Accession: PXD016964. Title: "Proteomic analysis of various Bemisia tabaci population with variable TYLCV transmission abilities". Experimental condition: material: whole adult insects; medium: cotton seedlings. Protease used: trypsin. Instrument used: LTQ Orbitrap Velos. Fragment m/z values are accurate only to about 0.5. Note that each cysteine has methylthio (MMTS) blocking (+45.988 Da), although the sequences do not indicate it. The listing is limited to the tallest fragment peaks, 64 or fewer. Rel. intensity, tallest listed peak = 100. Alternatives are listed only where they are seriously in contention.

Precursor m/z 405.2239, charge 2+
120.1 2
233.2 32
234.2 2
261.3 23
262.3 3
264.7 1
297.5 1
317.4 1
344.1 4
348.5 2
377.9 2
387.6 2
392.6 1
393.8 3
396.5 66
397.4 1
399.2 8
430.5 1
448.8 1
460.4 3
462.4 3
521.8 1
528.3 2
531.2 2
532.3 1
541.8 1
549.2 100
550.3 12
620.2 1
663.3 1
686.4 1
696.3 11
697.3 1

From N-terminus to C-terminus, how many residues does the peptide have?
7 amino acid residues.

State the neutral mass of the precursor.
Neutral mass: 808.433 Da; formula: (m/z − 1.00728) × 2.

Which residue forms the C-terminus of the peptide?
Residue: lysine (K).

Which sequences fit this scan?
- LFSSIDK, 98%

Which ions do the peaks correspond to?
immonium F (120.1); a2 (233.2); b2 (261.3); b3 (348.5); precursor-H2O++ (396.5); y4 (462.4); y5 (549.2); y5 M+1 (550.3); y6 (696.3); y6 M+1 (697.3)

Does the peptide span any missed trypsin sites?
Zero missed sites.